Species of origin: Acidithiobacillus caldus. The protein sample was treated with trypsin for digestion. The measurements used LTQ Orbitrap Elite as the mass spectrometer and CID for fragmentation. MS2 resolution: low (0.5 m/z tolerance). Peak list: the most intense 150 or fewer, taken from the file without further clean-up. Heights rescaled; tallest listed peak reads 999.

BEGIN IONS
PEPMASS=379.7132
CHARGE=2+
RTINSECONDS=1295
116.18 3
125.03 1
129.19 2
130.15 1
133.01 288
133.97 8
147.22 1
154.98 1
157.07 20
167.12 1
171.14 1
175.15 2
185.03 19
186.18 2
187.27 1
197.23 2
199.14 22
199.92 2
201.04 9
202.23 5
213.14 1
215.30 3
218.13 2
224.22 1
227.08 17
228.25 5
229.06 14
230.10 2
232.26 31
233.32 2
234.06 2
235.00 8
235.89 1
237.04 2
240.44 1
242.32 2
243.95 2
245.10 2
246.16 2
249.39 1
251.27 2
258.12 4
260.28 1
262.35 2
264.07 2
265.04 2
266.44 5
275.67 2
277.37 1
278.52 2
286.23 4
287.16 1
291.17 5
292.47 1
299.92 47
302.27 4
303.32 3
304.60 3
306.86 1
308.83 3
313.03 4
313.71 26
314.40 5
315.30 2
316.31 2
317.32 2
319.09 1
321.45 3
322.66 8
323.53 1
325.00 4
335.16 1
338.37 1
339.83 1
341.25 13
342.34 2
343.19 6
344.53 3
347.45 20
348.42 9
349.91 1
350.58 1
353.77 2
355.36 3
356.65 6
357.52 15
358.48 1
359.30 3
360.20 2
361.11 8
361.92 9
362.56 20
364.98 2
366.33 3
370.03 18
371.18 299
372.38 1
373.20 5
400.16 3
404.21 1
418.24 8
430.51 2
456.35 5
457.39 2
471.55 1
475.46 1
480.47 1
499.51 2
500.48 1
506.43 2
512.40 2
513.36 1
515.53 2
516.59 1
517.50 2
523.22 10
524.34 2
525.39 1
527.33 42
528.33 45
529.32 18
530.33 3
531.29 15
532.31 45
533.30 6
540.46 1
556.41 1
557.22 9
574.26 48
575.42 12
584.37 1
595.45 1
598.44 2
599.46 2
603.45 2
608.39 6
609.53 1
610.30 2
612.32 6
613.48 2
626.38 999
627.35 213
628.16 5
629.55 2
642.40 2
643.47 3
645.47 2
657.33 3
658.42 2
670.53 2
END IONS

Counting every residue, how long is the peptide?
The peptide is 7 residues long.

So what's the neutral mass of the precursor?
First m/z − 1.00728, then × 2: 757.412 Da.

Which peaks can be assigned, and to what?
133.01 y1 +N, 232.26 y2 +V, 574.26 y5 +RDA, 527.33 b5, 626.38 b6 +V, 313.71 b6^2, 575.42 y5 iso1, 627.35 b6 iso1

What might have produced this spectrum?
{"ALRDAVN": "99%"}

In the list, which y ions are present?
y1, y2 and y5.

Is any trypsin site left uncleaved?
The missed-cleavage count is 1, with no cut after R3.

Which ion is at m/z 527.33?
For m/z 527.33, the assignment is b5: the first 5 residues (ALRDA), charge 1+.